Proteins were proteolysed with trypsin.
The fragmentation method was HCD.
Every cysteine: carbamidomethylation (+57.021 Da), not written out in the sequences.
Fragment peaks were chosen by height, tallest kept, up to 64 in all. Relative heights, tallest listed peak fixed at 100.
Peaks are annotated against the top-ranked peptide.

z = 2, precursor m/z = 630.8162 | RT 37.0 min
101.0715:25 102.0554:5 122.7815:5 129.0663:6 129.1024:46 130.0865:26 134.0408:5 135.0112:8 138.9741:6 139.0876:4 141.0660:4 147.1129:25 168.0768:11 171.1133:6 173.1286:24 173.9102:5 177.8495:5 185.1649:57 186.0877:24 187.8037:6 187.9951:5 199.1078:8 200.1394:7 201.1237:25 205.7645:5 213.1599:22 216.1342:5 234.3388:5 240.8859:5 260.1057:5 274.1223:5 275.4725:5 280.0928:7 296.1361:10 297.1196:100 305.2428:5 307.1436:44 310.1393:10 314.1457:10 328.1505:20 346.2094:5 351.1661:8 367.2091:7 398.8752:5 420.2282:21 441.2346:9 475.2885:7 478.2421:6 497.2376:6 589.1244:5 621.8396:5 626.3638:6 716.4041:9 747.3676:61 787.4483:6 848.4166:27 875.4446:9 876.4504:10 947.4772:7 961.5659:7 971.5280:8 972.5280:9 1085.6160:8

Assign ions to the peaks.
147.1129 → y1 +K
307.1436 → y2 +C
420.2282 → y3 +L
747.3676 → y6 +PTE
848.4166 → y7 +T
947.4772 → y8 +V
186.0877 → b2 +QG
314.1457 → b3 +Q
129.1024 → y1-18
130.0865 → y1-17
168.0768 → b2-18
296.1361 → b3-18
297.1196 → b3-17
497.2376 → b5-17
101.0715 → a1
171.1133 → internal TP-28
173.1286 → internal VT-28
199.1078 → internal TP
201.1237 → internal VT
274.1223 → internal LC
310.1393 → internal PTE-18
328.1505 → internal PTE
441.2346 → internal PTEL
102.0554 → immonium E

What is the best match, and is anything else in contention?
QGQVTPTELCK
Posterior probability: 0.99
Next best: none in contention

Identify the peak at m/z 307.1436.
Assignment for m/z 307.1436: y2, i.e. the last 2 residues (CK), charge 1+.

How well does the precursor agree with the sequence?
Calculated m/z 630.8163 implies an error of -0.1 ppm.

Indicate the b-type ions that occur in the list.
b2 and b3.

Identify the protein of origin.
Glutamyl-tRNA(Gln) amidotransferase subunit A, mitochondrial (Qrsl1, Q9CZN8), residues 15 to 25.